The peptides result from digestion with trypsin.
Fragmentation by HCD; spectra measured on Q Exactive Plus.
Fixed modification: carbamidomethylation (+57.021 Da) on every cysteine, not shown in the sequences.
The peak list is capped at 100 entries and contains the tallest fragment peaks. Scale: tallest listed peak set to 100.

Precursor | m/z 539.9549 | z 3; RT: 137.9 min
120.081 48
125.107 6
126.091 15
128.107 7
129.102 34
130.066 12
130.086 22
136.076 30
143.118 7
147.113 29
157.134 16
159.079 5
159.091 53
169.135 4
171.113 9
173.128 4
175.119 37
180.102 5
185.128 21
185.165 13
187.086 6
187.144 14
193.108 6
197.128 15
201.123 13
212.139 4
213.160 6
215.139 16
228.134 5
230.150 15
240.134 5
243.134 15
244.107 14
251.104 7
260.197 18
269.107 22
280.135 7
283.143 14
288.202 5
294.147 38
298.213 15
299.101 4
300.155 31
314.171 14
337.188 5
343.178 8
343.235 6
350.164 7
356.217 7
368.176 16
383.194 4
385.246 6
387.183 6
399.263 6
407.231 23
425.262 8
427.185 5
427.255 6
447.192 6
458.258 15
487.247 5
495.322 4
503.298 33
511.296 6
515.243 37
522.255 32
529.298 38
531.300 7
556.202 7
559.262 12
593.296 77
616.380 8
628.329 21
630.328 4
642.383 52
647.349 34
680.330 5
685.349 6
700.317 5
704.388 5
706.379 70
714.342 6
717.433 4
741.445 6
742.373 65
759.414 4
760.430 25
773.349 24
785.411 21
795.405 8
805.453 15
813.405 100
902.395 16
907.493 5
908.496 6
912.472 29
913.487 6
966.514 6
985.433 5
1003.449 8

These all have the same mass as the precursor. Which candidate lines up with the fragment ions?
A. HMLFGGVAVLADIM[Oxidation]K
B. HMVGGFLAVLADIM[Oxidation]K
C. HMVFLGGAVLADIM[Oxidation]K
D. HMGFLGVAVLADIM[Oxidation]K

Answer: C

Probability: 0.99
Explained peaks:
m/z 120.081: immonium F
m/z 129.102: y1-H2O
m/z 130.086: y1-NH3
m/z 143.118: internal-LG-CO
m/z 147.113: y1
m/z 157.134: internal-LA-CO
m/z 171.113: internal-LG
m/z 185.128: internal-LA
m/z 185.165: internal-VL-CO
m/z 213.160: internal-VL
m/z 228.134: internal-LGG
m/z 230.150: y2-CH4SO
m/z 269.107: b2
m/z 294.147: y2
m/z 300.155: internal-LAD
m/z 343.178: b6 2+
m/z 343.235: y3-CH4SO
m/z 350.164: b3-H2O
m/z 368.176: b3
m/z 407.231: y3
m/z 447.192: internal-ADIM[Oxidation]
m/z 458.258: y9-H2O 2+
m/z 487.247: y10-NH3 2+
m/z 515.243: b4
m/z 522.255: y4
m/z 529.298: y5-CH4SO
m/z 593.296: y5
m/z 628.329: b5
m/z 642.383: y6-CH4SO
m/z 685.349: b6
m/z 706.379: y6
m/z 741.445: y7-CH4SO
m/z 742.373: b7
m/z 785.411: a8
m/z 795.405: b8-H2O
m/z 805.453: y7
m/z 813.405: b8
m/z 912.472: b9